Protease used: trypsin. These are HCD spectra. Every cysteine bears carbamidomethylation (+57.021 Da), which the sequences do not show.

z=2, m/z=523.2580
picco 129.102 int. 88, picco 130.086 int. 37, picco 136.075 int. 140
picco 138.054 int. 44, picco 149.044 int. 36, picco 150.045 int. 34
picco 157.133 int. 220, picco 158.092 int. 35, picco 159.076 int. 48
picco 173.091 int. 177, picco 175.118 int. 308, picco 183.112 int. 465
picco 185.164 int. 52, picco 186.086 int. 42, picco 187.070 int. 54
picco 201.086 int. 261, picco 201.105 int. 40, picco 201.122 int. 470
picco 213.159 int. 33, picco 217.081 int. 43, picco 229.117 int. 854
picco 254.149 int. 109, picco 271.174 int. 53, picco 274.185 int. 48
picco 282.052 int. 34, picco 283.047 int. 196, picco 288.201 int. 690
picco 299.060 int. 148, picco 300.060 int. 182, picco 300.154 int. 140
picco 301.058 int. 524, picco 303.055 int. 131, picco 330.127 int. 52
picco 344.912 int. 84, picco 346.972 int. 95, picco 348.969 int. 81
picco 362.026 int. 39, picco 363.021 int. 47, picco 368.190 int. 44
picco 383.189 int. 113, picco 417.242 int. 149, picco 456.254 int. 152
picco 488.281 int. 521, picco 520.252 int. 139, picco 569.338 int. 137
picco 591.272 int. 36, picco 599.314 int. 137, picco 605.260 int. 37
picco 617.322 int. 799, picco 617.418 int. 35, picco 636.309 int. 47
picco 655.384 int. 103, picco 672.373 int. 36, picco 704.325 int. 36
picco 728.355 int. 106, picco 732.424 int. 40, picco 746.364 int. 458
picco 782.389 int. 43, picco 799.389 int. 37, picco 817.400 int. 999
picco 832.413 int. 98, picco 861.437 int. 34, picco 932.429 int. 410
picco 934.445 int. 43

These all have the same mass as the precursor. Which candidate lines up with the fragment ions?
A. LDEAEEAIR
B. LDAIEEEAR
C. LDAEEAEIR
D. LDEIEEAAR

LDAEEAEIR, choice C. For the b and y ions, the match counts are 7 for A, 6 for B, 10 for C and 4 for D.

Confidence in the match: 0.99
Fragment annotation:
m/z 158.092: y1-NH3
m/z 159.076: int DA-CO
m/z 173.091: int AE-CO
m/z 175.118: y1
m/z 187.070: int DA
m/z 201.086: int AE
m/z 201.122: a2
m/z 229.117: b2
m/z 271.174: y2-NH3
m/z 288.201: y2
m/z 300.154: b3
m/z 330.127: int AEE
m/z 417.242: y3
m/z 488.281: y4
m/z 599.314: y5-H2O
m/z 617.322: y5
m/z 728.355: y6-H2O
m/z 746.364: y6
m/z 799.389: y7-H2O
m/z 817.400: y7
m/z 932.429: y8